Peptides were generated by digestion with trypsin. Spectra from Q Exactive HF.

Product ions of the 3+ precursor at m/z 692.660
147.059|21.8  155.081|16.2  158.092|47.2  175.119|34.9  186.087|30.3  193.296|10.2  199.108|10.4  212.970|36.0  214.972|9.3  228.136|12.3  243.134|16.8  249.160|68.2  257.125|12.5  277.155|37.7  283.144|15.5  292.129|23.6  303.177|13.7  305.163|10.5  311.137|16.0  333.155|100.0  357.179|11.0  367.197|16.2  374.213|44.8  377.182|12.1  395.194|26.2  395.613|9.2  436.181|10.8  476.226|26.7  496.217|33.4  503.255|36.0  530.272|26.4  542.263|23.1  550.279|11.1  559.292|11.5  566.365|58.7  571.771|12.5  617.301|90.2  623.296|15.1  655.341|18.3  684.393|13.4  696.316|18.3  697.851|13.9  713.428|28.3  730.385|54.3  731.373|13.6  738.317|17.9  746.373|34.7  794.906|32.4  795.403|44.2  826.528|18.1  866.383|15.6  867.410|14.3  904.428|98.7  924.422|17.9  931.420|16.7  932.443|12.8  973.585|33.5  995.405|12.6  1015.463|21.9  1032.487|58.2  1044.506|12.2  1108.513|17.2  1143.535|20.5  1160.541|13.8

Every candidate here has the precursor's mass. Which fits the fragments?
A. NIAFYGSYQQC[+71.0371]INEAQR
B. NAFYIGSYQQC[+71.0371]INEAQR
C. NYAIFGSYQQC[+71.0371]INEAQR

NAFYIGSYQQC[+71.0371]INEAQR, candidate B.

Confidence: 99%
Fragment assignments:
175.12 y1
303.18 y2
374.21 y3
503.26 y4
617.30 y5
730.39 y6
904.43 y7
1032.49 y8
1160.54 y9
186.09 b2
333.16 b3
496.22 b4
357.18 y6-NH3^2
1015.46 y8-NH3
1143.54 y9-NH3
571.77 y9-H2O^2
158.09 a2
305.16 a3
228.14 internal IN
257.13 internal QQ
283.14 internal FY-CO
292.13 internal YQ
311.14 internal FY
436.18 internal GSYQ
Likely interfering peptide: YLLEQDFPGM[+15.9949]R, charge 2, m/z 692.83; its peaks: b2 277.16, y4 476.23, y5 623.30, y7 866.38, y9 1108.51